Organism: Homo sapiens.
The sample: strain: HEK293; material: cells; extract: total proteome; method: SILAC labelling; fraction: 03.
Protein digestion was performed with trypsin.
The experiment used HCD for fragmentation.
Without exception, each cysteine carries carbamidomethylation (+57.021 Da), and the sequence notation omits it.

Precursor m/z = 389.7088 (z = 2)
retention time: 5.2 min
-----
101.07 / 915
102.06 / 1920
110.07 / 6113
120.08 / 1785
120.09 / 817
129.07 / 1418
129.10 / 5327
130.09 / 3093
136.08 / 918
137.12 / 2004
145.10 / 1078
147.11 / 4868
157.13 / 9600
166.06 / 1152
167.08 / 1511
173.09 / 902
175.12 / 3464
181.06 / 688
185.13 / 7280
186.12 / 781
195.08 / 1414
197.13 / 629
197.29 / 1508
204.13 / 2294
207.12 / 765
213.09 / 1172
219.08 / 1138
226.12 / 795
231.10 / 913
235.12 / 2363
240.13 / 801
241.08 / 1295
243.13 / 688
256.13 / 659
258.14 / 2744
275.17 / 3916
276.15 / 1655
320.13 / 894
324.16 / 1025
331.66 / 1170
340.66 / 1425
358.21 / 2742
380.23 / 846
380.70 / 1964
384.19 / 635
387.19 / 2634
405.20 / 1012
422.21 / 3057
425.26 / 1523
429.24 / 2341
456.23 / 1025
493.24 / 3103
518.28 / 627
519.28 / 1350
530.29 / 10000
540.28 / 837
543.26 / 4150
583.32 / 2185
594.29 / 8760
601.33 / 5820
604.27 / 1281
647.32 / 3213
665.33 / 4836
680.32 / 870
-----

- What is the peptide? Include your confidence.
  LATAM(+15.99)AGK
P(correct): 0.99
Other contenders: none in contention

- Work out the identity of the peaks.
  129.10,y1-H2O
130.09,y1-NH3
147.11,y1
157.13,a2
185.13,b2
186.12,y2-H2O
204.13,y2
258.14,y3-NH3
275.17,y3
320.13,internal TAM(+15.99)
324.16,y7-H2O(2+)
358.21,y4-CH4SO
380.70,precursor-H2O(2+)
422.21,y4
429.24,y5-CH4SO
493.24,y5
530.29,y6-CH4SO
594.29,y6
601.33,y7-CH4SO
647.32,y7-H2O
665.33,y7

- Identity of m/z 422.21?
  That peak, m/z 422.21, is y4: the last 4 residues (MAGK), charge 1+.

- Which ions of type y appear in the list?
  y1, y2, y3, y4, y5, y6 and y7.

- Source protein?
  Protein SDA1 homolog (SDAD1, Q9NVU7), residues 614 to 621.

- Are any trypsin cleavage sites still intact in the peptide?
  None were missed.